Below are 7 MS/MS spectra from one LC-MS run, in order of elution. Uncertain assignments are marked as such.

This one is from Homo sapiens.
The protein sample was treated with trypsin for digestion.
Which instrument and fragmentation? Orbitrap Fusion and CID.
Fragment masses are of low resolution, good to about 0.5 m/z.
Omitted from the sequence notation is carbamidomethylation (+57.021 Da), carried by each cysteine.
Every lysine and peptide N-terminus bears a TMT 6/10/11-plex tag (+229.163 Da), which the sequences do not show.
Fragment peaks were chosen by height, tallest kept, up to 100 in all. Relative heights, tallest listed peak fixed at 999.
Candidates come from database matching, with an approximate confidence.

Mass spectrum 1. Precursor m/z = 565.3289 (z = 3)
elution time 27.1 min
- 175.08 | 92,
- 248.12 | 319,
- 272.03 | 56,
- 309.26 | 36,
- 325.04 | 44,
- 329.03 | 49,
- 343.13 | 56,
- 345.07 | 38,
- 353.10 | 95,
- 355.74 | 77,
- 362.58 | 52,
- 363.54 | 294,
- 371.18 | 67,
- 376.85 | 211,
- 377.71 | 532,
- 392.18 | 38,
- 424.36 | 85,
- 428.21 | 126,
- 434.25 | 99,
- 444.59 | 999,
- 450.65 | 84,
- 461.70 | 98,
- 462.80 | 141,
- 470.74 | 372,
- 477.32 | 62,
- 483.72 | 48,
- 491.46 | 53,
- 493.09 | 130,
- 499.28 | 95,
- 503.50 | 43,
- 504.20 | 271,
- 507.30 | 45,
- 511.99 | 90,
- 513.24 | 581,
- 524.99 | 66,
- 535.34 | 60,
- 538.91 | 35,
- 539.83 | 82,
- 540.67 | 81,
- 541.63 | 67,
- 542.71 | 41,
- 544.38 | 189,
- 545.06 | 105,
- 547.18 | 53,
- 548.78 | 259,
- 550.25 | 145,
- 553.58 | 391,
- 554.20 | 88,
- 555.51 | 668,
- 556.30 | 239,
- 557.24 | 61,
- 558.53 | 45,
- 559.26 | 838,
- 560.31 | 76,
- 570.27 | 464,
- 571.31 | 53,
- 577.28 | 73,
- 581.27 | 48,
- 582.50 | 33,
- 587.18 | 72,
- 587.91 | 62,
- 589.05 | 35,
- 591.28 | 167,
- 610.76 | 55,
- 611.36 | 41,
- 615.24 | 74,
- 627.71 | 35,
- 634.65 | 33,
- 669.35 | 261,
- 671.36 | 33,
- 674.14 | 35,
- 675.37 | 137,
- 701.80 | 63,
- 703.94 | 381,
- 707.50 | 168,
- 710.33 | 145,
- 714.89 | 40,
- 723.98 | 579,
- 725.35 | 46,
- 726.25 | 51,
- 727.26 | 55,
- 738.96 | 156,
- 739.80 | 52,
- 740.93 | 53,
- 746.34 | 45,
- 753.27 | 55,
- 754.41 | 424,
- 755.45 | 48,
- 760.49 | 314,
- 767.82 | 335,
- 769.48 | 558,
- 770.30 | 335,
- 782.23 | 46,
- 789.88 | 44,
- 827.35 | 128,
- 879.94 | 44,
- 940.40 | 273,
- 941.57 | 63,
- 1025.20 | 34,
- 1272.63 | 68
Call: unknown

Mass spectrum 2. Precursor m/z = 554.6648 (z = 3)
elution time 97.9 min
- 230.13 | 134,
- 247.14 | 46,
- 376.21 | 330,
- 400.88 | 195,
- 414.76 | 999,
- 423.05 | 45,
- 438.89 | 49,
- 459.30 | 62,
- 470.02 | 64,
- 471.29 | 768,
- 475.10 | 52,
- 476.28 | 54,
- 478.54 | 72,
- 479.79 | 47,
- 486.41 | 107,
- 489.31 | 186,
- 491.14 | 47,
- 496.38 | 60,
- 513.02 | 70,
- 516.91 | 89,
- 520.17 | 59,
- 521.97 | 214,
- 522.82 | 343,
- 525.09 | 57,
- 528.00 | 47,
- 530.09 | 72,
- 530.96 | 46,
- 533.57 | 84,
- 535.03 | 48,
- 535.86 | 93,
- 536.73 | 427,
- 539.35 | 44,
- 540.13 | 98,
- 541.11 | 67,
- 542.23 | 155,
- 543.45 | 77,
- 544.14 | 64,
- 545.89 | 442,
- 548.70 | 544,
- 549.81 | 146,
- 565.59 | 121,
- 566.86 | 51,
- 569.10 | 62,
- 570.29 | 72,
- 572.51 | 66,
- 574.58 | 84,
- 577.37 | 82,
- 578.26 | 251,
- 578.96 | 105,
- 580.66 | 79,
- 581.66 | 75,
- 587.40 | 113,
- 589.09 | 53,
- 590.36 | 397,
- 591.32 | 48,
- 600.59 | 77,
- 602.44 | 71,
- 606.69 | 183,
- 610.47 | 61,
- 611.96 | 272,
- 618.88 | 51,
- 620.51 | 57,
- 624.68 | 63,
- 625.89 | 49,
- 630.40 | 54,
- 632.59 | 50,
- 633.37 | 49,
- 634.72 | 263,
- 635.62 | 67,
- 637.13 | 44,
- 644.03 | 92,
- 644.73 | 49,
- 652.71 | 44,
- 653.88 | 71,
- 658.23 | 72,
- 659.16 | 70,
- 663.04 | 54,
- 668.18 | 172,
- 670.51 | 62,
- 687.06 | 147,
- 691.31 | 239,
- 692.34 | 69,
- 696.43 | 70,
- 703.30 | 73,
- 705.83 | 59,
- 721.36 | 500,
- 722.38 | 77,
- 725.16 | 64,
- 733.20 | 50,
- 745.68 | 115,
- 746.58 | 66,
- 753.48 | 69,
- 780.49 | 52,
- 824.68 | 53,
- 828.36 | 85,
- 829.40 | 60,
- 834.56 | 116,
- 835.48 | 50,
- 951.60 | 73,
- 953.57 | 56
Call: QYVAHIMTLK
Estimated confidence: 95%
Matched intensity: 45%
Matched peaks: b5^2 at 414.76, b6^2 or y2-18 at 471.29, precursor-18^3 at 548.70, y4 at 721.36, b7^2 at 536.73, y3 at 590.36, y1 at 376.21, b8-18^2 at 578.26, b4 at 691.31, y7^2 at 521.97, y2 at 489.31, y5 at 834.56, b8^2 at 587.40, y6^2 at 486.41, b9^2 or y9-18^2 at 644.03, b5 at 828.36, y4 M+1 at 722.38, b4 M+1 at 692.34, y5 M+1 at 835.48, y3 M+1 at 591.32

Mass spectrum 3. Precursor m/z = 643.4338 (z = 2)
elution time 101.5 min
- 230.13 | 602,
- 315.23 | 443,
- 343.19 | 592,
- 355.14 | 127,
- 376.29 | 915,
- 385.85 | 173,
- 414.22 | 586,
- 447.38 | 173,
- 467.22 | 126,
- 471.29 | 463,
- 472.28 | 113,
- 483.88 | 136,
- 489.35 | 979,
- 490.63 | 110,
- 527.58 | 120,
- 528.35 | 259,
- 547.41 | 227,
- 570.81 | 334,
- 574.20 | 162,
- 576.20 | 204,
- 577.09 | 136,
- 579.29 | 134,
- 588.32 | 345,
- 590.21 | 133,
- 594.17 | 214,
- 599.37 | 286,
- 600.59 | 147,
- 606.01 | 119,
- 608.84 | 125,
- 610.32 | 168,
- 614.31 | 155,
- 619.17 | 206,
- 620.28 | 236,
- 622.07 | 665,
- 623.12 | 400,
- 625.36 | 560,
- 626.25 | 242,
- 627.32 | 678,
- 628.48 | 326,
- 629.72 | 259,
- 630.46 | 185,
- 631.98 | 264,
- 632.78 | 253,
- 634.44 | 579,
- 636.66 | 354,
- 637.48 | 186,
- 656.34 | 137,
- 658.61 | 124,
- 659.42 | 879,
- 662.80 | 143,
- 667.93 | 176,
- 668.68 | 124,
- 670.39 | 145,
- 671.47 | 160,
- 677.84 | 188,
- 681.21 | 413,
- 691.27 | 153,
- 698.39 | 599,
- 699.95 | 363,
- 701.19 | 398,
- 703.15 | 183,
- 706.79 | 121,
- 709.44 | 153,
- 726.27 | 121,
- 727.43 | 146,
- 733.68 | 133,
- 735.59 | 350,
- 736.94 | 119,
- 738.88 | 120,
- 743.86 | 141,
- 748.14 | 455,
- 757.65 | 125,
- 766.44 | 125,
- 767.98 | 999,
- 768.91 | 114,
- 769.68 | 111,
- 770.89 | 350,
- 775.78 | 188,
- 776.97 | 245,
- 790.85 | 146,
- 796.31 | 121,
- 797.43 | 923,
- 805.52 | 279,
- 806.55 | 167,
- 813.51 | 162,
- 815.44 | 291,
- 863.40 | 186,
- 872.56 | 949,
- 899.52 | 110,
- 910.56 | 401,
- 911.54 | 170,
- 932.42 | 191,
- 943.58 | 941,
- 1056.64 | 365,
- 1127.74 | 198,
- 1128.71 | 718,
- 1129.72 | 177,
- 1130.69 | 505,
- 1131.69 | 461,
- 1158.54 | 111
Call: LAGRGLIK
Estimated confidence: 40%
Matched peaks: y2 at 489.35, y6 at 872.56, y7 at 943.58, b6 at 797.43, y1 at 376.29, y4 at 659.42, b4 at 627.32, b1 at 343.19, b2 at 414.22, precursor-18^2 at 634.44, b3 at 471.29, a1 at 315.23, b7 at 910.56, b4 M+1 at 628.48, y5 at 815.44, b7 M+1 at 911.54, b4-17 at 610.32

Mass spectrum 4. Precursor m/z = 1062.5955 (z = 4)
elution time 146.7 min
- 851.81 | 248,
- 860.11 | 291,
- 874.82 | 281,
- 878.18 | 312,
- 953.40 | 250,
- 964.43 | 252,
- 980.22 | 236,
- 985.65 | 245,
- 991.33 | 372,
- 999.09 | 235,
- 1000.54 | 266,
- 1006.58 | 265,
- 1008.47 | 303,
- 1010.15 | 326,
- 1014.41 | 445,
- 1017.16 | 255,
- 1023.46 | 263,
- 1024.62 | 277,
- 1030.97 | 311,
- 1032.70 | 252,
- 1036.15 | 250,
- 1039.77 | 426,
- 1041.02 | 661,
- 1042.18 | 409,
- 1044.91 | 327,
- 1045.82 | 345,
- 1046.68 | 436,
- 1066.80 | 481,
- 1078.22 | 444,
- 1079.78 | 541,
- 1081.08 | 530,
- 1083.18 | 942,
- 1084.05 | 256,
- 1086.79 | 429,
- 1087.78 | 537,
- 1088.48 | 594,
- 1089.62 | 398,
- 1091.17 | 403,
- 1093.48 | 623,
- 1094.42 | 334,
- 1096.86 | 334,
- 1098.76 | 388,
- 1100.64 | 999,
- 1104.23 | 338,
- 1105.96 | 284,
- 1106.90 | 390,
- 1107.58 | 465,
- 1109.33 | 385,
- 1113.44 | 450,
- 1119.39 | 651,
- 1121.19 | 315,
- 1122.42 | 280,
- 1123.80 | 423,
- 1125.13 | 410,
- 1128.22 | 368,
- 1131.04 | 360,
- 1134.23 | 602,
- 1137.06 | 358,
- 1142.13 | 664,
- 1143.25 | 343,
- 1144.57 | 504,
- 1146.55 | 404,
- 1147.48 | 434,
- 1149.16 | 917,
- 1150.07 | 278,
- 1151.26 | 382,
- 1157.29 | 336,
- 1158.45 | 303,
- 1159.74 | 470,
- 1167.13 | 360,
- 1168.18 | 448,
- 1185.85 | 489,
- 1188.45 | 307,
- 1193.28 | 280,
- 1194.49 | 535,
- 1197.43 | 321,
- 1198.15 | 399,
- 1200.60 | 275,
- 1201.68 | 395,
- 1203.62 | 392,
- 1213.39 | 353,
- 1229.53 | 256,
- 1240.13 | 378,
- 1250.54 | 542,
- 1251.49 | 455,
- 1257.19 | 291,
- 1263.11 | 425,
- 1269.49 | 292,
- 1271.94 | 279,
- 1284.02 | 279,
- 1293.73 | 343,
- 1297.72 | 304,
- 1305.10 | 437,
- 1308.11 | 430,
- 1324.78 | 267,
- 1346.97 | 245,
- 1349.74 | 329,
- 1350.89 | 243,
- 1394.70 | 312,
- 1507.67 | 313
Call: no peptide assigned

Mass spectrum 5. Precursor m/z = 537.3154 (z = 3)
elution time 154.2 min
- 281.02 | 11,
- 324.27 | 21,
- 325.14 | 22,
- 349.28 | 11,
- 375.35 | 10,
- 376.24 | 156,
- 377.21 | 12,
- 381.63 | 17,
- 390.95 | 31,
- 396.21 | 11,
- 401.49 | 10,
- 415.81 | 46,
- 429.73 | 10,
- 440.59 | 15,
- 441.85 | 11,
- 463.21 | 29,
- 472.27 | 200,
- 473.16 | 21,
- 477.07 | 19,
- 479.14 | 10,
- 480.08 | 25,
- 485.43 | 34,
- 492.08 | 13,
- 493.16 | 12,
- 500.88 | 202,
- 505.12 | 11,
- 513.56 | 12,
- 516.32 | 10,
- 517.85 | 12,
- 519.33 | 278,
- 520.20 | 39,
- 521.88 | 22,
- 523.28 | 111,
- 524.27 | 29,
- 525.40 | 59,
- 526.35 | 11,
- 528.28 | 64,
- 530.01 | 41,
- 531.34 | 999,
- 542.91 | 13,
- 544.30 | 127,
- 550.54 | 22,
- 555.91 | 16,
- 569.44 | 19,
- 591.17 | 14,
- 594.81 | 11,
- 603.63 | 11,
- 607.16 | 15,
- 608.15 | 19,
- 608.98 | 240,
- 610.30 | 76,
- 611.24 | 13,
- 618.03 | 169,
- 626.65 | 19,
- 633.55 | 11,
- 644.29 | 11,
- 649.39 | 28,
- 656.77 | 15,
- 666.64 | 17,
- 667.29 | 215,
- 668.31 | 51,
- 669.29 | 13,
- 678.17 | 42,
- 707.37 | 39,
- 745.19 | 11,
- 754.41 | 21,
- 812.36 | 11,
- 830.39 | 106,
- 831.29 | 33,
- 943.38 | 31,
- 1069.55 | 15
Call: IAETWLGSFK
Estimated confidence: 95%
Matched intensity: 71%
Matched peaks: precursor-18^3 at 531.34, b9-18^2 at 608.98, y4 at 667.29, b7^2 at 500.88, b6^2 at 472.27, b9^2 at 618.03, y1 at 376.24, b8^2 at 544.30, y2 at 523.28, b5 at 830.39, y3 at 610.30, y4 M+1 at 668.31, b5^2 at 415.81, b5 M+1 at 831.29, b6 at 943.38, y5^2 at 390.95, y2 M+1 at 524.27, b6-18^2 at 463.21, y4-18 at 649.39, y3 M+1 at 611.24, y1 M+1 at 377.21

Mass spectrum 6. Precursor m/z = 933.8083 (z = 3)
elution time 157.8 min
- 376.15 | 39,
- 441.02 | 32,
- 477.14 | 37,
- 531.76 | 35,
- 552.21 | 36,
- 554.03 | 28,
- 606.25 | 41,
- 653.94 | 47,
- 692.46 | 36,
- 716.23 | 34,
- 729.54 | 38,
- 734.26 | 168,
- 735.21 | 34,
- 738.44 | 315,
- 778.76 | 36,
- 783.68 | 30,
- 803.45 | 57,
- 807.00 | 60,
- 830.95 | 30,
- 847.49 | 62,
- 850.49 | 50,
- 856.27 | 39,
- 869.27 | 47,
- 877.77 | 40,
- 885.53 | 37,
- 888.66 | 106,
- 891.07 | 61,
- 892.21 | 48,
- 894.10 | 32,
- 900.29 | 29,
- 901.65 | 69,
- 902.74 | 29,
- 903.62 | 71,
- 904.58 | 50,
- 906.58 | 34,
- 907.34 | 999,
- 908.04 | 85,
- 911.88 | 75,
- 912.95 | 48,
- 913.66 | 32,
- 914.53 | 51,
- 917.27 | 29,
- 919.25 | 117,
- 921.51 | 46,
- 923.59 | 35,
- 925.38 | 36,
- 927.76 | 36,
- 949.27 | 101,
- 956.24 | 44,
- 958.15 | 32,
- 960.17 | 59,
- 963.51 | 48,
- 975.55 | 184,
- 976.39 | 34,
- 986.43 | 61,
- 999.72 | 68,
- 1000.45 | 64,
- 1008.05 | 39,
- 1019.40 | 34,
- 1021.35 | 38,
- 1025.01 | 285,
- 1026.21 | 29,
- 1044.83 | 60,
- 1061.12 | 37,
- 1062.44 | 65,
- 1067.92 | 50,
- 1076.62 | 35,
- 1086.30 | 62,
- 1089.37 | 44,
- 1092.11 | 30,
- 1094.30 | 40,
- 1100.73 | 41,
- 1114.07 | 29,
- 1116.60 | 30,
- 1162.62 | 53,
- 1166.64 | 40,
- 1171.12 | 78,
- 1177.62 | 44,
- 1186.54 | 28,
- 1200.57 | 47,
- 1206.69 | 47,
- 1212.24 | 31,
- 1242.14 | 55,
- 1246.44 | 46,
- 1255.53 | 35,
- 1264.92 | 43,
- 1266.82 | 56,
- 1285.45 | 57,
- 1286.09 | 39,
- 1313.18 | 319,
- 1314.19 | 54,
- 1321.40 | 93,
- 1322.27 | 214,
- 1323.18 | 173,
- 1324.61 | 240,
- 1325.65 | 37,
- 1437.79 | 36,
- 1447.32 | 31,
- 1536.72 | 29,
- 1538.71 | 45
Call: SAAFQIQSFDIVCSPVWTSRDR
Estimated confidence: 99%
Matched intensity: 24%
Matched peaks: b21^2 at 1313.18, y12^2 at 738.44, b10 at 1324.61, b7 at 975.55, b5 at 734.26, y7 at 919.25, b8 at 1062.44, b6 at 847.49, b4 at 606.25, b10 M+1 at 1325.65, b11 at 1437.79, b5 M+1 at 735.21, b7 M+1 at 976.39, b12 at 1536.72

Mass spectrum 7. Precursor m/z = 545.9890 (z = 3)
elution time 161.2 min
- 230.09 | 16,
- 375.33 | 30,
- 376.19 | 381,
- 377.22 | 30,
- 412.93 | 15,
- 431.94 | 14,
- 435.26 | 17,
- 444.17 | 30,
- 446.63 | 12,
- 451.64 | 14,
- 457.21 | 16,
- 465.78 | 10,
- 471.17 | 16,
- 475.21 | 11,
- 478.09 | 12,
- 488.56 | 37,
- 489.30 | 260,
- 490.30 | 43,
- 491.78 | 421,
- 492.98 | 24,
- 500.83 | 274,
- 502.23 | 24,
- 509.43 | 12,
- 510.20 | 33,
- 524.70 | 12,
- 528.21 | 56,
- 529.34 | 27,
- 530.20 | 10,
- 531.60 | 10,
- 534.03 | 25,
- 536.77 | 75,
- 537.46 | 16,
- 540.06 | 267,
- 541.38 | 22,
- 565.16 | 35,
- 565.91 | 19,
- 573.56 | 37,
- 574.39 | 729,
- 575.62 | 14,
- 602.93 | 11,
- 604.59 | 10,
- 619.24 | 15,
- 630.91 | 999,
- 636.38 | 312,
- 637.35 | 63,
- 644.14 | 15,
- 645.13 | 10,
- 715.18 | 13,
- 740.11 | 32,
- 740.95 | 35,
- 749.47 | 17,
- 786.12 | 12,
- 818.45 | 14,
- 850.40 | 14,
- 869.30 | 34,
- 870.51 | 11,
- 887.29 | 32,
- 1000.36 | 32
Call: GPMEAATLFLK
Estimated confidence: 99%
Matched intensity: 82%
Matched peaks: b10^2 at 630.91, b9^2 at 574.39, b8-18^2 at 491.78, y1 at 376.19, y3 at 636.38, b8^2 at 500.83, precursor-18^3 at 540.06, y2 at 489.30, y3 M+1 at 637.35, y2 M+1 at 490.30, b7-18 at 869.30, b7 at 887.29, b8 at 1000.36, y4^2 at 375.33, y1 M+1 at 377.22, b7^2 at 444.17